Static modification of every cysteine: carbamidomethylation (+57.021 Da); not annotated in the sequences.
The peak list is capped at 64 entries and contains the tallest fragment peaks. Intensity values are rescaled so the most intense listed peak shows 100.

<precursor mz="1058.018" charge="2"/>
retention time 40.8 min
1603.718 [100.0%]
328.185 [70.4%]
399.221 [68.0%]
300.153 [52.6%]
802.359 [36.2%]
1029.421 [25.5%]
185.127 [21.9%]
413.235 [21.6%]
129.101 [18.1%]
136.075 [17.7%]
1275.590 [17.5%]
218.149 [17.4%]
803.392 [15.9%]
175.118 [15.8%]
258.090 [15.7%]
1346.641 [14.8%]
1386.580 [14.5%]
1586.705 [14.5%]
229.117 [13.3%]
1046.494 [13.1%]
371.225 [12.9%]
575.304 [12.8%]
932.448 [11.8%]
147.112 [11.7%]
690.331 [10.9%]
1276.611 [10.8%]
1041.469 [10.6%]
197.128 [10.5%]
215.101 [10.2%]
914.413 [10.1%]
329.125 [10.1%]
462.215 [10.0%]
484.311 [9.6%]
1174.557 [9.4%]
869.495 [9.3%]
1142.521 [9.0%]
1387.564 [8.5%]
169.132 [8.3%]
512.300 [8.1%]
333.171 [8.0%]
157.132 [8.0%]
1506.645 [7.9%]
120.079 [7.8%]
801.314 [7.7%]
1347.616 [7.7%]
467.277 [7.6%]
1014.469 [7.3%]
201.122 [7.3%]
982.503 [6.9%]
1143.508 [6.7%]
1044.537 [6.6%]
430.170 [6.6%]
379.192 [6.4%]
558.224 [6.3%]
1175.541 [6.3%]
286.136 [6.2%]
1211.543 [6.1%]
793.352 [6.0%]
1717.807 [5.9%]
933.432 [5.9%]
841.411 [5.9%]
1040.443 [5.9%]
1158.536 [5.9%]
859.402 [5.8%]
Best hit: VDLALPCATQNELDIEDAK (0.99)
Elemental formula: C89H147N23O34S
Calculated mass: 2114.0202 Da
Intensity explained: 69%
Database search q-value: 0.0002
Observed mass: 2114.021 Da
Order taken from the database: V1-D2, E12-L13
Assigned peaks:
1603.72: y14
328.19: b3
399.22: b4
300.15: int DLA
802.36: y14++
185.13: int LA
413.24: int DLAL
129.10: y1-H2O
1275.59: y11
218.15: y2
258.09: int PC
1346.64: y12
1586.71: y14-NH3
229.12: int DL
1046.49: y9
371.23: a4
575.30: y5
932.45: y8
147.11: y1
690.33: y6
215.10: b2
329.13: int PCA
462.22: y4
484.31: a5
1174.56: y10
512.30: b5
333.17: y3
157.13: int LA-CO
1506.65: y13
201.12: y2-NH3
430.17: int PCAT
793.35: y14-H2O++

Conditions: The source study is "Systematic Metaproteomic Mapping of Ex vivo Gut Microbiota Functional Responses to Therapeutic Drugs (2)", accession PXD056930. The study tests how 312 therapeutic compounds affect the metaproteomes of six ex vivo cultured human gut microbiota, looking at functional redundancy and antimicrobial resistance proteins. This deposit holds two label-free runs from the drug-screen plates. Experimental condition: organism: human gut metagenome; material: feces (ex vivo cultured gut microbiota). Proteolysis was carried out with trypsin. How were the spectra acquired? On Orbitrap Exploris 480, using HCD.